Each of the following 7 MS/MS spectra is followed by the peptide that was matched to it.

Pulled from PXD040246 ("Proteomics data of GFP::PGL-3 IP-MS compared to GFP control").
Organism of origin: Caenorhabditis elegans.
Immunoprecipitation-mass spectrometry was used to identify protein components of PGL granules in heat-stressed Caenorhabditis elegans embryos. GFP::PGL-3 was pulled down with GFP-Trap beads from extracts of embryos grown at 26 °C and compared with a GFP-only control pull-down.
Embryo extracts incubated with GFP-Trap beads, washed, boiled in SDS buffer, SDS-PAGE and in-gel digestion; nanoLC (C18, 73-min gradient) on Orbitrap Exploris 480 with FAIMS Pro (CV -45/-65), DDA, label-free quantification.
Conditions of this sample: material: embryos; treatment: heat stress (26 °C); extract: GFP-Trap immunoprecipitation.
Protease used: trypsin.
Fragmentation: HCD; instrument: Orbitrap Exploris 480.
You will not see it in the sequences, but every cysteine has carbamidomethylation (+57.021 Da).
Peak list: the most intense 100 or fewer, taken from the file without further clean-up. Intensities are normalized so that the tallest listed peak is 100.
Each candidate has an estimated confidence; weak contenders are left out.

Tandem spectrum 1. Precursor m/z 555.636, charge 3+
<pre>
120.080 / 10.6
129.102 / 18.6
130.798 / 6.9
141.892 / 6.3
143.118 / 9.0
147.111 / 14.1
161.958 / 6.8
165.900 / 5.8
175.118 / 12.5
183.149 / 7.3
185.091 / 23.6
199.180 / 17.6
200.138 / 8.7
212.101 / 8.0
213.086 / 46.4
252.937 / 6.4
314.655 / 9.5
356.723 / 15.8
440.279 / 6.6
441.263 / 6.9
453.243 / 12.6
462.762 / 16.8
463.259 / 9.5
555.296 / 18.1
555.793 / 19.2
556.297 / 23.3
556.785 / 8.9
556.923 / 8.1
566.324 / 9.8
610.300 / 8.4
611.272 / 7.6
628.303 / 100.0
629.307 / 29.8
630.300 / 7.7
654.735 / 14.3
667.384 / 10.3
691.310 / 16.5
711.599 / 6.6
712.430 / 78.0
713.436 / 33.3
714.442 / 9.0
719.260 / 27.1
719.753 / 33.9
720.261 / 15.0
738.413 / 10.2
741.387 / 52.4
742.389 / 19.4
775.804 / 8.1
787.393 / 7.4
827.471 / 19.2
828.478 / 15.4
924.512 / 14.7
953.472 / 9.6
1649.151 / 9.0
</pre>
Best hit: QRIDDLPDPNLQLK
Posterior probability: 0.90
Residues whose order the peaks leave open: Q1-D5, P9-L13
Annotation: y1+ = 147.111, y6+ = 712.430, y6++ = 356.723, y7+ = 827.471, y8+ = 924.512, y8++ = 462.762, b5+ = 628.303, b5++ = 314.655, b6+ = 741.387, b8+ = 953.472, y1-H2O+ = 129.102, b5-H2O+ = 610.300, b5-NH3+ = 611.272, internal PD-CO = 185.091, internal PN = 212.101, internal PD = 213.086, internal PNLQ = 453.243, internal PNLQL = 566.324, b5+ iso1 = 629.307, y6+ iso1 = 713.436, y6+ iso2 = 714.442, b6+ iso1 = 742.389, y7+ iso1 = 828.478

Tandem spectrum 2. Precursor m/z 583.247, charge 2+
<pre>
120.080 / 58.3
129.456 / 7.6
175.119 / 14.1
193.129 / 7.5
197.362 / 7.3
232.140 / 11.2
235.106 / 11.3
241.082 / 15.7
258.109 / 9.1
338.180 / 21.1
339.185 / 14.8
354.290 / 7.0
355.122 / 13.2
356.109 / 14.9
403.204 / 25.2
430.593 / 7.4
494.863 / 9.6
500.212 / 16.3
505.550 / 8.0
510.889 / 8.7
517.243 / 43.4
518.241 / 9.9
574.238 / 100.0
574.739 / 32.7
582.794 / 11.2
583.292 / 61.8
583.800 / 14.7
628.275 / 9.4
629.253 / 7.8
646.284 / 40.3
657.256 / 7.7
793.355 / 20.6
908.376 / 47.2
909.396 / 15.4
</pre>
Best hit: QEDFENGNGR
Posterior probability: 0.99
Residues whose order the peaks leave open: Q1-E2, G7-N8
Annotation: y1+ = 175.119, y2+ = 232.140, y4+ = 403.204, y5+ = 517.243, y6+ = 646.284, y7+ = 793.355, y8+ = 908.376, b2+ = 258.109, y5-NH3+ = 500.212, y6-H2O+ = 628.275, y6-NH3+ = 629.253, b2-NH3+ = 241.082, b3-H2O+ = 355.122, b3-NH3+ = 356.109, parent-H2O++ = 574.238, imm. F = 120.080, parent-H2O++ iso1 = 574.739

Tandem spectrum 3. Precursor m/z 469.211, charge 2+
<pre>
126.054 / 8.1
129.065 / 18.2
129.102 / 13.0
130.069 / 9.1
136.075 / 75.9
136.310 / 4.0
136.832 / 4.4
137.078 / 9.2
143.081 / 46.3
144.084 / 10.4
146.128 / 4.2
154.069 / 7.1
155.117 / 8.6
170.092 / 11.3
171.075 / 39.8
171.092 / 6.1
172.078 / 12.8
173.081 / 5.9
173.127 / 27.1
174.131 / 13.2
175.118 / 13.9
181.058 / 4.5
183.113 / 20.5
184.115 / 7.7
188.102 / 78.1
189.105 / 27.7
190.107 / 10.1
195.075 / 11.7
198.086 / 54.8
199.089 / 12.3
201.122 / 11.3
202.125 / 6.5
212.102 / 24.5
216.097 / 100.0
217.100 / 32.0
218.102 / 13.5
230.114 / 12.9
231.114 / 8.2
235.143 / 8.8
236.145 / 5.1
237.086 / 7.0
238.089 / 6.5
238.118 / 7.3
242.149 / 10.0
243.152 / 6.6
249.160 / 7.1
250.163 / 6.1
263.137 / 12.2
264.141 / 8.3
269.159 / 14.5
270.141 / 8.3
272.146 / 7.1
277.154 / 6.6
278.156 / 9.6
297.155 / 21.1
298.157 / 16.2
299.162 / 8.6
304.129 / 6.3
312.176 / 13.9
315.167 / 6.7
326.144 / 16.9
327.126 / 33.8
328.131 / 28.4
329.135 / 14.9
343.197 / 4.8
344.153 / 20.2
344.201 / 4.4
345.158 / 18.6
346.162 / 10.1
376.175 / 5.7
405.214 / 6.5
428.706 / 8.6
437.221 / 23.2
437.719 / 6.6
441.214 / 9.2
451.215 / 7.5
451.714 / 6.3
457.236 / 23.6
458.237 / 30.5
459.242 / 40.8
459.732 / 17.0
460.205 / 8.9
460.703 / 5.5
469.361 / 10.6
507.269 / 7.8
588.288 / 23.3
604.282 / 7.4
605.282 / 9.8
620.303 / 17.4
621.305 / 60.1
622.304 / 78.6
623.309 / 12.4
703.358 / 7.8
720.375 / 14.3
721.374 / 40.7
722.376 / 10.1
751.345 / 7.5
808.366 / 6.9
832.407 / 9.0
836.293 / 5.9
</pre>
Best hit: EGYEFHR
Posterior probability: 0.90
Residues whose order the peaks leave open: none
Annotation: y1+ = 175.118, y2+ = 312.176, y3+ = 459.242, y4+ = 588.288, y5+ = 751.345, y5++ = 376.175, y6+ = 808.366, parent-H2O++ = 460.205, imm. Y = 136.075, imm. Y iso1 = 137.078, parent-H2O++ iso1 = 460.703

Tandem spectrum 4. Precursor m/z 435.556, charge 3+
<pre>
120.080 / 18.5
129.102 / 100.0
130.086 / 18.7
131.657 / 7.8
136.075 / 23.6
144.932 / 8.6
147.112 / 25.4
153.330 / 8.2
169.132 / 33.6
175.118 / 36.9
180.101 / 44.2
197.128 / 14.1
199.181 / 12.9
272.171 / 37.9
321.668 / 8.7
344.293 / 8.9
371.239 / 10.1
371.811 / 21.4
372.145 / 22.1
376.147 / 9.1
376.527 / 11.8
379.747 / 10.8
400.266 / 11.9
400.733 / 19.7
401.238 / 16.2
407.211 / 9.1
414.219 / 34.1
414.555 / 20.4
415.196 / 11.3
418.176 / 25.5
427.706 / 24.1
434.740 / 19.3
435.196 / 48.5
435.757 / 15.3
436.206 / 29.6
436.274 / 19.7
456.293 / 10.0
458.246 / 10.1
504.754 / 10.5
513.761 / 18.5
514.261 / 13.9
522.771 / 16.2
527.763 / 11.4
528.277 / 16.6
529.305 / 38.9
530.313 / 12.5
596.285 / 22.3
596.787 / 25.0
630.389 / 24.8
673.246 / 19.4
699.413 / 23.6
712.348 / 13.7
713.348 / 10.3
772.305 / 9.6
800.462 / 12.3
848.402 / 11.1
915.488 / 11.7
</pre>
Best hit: LM(ox)EDTGLEKPR
Posterior probability: 0.99
Residues whose order the peaks leave open: G6-L7
Annotation: y1+ = 175.118, y2+ = 272.171, y3+ = 400.266, y4+ = 529.305, y6+ = 699.413, y7+ = 800.462, y7++ = 400.733, y8+ = 915.488, y8++ = 458.246, y9++ = 522.771, y10++ = 596.285, y9-H2O++ = 513.761, b2-CH4SO+ = 197.128, b7-CH4SO+ = 712.348, parent-CH4SO+++ = 414.219, y7++ iso1 = 401.238, parent-CH4SO+++ iso1 = 414.555, y9-H2O++ iso1 = 514.261, y4+ iso1 = 530.313, y10++ iso1 = 596.787, b7-CH4SO+ iso1 = 713.348

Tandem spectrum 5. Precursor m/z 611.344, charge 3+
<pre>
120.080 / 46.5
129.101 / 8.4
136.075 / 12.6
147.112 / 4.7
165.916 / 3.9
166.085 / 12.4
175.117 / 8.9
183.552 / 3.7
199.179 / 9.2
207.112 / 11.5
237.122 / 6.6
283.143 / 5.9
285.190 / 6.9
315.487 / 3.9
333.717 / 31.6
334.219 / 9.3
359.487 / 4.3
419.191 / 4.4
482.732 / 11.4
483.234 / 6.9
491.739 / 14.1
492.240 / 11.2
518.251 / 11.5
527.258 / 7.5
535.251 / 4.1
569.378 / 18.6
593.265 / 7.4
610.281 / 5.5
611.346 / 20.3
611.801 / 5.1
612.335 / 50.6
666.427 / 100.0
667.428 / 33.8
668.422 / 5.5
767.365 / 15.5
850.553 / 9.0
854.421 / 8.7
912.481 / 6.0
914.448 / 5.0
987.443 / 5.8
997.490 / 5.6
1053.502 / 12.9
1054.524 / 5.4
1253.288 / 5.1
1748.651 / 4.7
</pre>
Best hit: QSSHLGPFQAIPPVVVR
Posterior probability: 0.90
Residues whose order the peaks leave open: Q1-F8, P13-V16
Annotation: y1+ = 175.117, y5+ = 569.378, y5++ = 285.190, y6+ = 666.427, y6++ = 333.717, y8+ = 850.553, b8+ = 854.421, b9++ = 491.739, b10+ = 1053.502, b10++ = 527.258, b5-H2O+ = 535.251, b6-NH3+ = 593.265, b8-NH3++ = 419.191, b9-H2O++ = 482.732, b10-H2O++ = 518.251, parent+++ = 611.346, imm. F = 120.080, y6++ iso1 = 334.219, b9-H2O++ iso1 = 483.234, b9++ iso1 = 492.240, y6+ iso1 = 667.428

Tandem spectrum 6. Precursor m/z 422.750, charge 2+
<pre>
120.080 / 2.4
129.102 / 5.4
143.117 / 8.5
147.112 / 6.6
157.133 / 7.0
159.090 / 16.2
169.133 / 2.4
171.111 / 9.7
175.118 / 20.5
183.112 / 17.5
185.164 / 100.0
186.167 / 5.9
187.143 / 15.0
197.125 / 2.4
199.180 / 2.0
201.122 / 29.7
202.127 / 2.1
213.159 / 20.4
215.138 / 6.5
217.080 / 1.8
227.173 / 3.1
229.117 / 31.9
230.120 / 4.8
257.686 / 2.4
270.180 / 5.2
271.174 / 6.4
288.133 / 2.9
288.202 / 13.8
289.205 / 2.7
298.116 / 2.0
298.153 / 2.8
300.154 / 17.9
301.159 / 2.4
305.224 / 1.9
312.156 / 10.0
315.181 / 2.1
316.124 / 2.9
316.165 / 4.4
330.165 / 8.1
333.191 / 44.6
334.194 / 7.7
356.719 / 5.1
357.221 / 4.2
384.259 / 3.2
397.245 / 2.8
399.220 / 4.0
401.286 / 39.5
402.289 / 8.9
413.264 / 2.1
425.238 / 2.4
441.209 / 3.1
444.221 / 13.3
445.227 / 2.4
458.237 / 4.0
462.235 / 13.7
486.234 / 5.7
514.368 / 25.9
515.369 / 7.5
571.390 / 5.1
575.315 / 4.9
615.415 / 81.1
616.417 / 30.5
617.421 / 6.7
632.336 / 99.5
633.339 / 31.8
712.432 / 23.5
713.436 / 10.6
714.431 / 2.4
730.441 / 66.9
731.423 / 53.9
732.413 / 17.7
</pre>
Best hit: IVGIEWK
Posterior probability: 0.99
Residues whose order the peaks leave open: I1-V2
Annotation: y1+ = 147.112, y2+ = 333.191, y3+ = 462.235, y4+ = 575.315, y5+ = 632.336, b2+ = 213.159, b3+ = 270.180, y1-H2O+ = 129.102, y2-H2O+ = 315.181, y2-NH3+ = 316.165, y3-H2O+ = 444.221, a2+ = 185.164, internal GI-CO = 143.117, internal GI = 171.111, internal GIE = 300.154, internal VGIE = 399.220, internal GIEW = 486.234, imm. W = 159.090, a2+ iso1 = 186.167, internal GIE iso1 = 301.159, y2+ iso1 = 334.194, y3-H2O+ iso1 = 445.227, y5+ iso1 = 633.339

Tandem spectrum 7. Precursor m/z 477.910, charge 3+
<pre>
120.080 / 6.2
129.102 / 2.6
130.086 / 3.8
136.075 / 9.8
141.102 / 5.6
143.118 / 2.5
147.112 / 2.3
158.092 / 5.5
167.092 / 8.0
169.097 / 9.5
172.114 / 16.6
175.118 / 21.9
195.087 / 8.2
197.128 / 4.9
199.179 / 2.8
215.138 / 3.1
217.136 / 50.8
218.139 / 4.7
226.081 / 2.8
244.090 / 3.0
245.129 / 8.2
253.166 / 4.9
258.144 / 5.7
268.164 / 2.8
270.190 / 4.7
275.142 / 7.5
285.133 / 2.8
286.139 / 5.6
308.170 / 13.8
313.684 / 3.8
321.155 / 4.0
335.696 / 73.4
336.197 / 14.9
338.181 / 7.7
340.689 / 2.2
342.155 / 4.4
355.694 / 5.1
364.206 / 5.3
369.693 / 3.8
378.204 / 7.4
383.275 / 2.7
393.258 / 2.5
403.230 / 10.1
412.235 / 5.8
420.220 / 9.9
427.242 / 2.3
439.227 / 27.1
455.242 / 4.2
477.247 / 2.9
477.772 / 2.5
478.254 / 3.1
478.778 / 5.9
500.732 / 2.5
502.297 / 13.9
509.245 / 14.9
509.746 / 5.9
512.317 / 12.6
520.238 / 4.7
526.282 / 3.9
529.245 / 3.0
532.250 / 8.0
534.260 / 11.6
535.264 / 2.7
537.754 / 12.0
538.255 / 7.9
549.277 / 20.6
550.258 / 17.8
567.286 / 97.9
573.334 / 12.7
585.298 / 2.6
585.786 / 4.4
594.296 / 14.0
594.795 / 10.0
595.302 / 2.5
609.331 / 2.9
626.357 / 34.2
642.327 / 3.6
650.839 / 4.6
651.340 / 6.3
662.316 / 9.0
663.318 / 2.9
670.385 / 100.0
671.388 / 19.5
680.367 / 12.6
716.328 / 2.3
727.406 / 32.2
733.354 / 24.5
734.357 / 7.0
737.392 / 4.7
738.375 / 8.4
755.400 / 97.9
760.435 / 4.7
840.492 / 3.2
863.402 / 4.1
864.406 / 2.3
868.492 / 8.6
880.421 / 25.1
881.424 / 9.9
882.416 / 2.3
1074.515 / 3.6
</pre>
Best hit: MLLGHFAQNGTSR
Posterior probability: 0.99
Residues whose order the peaks leave open: G10-T11
Annotation: y1+ = 175.118, y4+ = 420.220, y5+ = 534.260, y6+ = 662.316, y7+ = 733.354, y8+ = 880.421, y9++ = 509.245, y10++ = 537.754, y11++ = 594.296, y12++ = 650.839, b2+ = 245.129, b11++ = 585.786, y1-NH3+ = 158.092, y7-NH3+ = 716.328, y8-NH3+ = 863.402, y9-NH3++ = 500.732, y10-NH3++ = 529.245, y11-H2O++ = 585.298, y12-NH3++ = 642.327, a2+ = 217.136, internal LGH = 308.170, internal GHF = 342.155, imm. F = 120.080, a2+ iso1 = 218.139, y9++ iso1 = 509.746, y5+ iso1 = 535.264, y10++ iso1 = 538.255, y11++ iso1 = 594.795, y11++ iso2 = 595.302, y12++ iso1 = 651.340, y6+ iso1 = 663.318, y7+ iso1 = 734.357, y8-NH3+ iso1 = 864.406, y8+ iso1 = 881.424